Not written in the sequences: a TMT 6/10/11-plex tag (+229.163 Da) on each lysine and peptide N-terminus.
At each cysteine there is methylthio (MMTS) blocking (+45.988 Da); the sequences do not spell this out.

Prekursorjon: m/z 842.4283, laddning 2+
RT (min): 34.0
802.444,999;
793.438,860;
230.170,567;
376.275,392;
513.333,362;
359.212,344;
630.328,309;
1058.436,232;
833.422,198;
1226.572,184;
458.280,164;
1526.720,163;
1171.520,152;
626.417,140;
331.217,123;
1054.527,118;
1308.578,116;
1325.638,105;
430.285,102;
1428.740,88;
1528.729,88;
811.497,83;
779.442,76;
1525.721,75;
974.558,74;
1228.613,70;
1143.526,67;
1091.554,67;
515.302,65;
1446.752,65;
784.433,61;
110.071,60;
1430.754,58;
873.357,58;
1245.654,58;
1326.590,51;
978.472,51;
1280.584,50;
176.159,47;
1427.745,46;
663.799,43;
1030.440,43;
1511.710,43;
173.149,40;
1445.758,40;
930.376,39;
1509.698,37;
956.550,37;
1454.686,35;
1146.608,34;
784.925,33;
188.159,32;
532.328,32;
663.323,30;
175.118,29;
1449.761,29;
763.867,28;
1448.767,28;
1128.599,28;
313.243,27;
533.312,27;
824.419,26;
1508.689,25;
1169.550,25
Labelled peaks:
376.275  y1
513.333  y2
626.417  y3
811.497  y5
1054.527  y6
1169.550  y7
1226.572  y8
1325.638  y9
663.323  y9++
359.212  b1
458.280  b2
515.302  b3
630.328  b4
873.357  b5
930.376  b6
1058.436  b7
1171.520  b8
1308.578  b9
331.217  a1
430.285  a2
1030.440  a7
1143.526  a8
1280.584  a9
793.438  parent-H3PO4++
833.422  parent-H2O++
110.071  imm(H)
230.170  cleaved tag
Suggested sequence: EVGDY[Phospho]GQLHK - confident
Chemical formula: C66[13C]8H117N16[15N]2O24P; Calculated monoisotopic mass: 1682.8435 Da; Explained intensity: 64%; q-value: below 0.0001; From protein: Tyrosine-protein kinase JAK2 (Jak2, Q62120); Species: Mus musculus; Neutral mass: 1682.842 Da

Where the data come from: The sample was obtained from Mus musculus. Recorded for this sample: strain: C57BL/6J; material: quadriceps muscle; extract: TiO2 phosphopeptide enrichment (acetyl-lysine flow-through); sex: female; mixed groups: young, aged, aged + Corylin, pooled reference. Enzymatic digestion was performed using trypsin. Acquisition was done on Orbitrap Fusion Lumos.